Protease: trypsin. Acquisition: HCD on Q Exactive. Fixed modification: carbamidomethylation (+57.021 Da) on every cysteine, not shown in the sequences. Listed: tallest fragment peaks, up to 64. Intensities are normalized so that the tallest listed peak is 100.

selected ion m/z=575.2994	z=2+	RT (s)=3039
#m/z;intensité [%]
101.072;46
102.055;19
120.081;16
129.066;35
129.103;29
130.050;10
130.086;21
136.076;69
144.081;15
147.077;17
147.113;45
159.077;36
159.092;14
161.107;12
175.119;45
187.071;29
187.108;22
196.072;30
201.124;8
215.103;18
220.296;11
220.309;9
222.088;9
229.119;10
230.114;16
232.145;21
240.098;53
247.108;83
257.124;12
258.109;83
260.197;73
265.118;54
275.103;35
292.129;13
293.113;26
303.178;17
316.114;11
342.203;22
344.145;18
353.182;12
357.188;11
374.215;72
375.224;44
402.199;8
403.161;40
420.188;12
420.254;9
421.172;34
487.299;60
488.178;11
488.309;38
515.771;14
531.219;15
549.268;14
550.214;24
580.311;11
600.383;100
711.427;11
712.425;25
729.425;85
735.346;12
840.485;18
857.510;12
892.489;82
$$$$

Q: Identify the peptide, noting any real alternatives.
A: (+27.99)-TQYELIAQR
Confidence in the match: 90%

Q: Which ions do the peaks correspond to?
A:
  101.072 Imm-Q
  102.055 a1
  130.050 b1
  136.076 Imm-Y
  175.119 y1
  230.114 a2
  240.098 b2-H2O
  258.109 b2
  265.118 internal-YE-CO
  275.103 internal-YE-H2O
  292.129 internal-QY
  293.113 internal-YE
  303.178 y2
  357.188 y3-NH3
  374.215 y3
  403.161 b3-H2O
  421.172 b3
  487.299 y4
  550.214 b4
  600.383 y5
  729.425 y6
  892.489 y7

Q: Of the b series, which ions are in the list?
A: b1, b2, b3 and b4.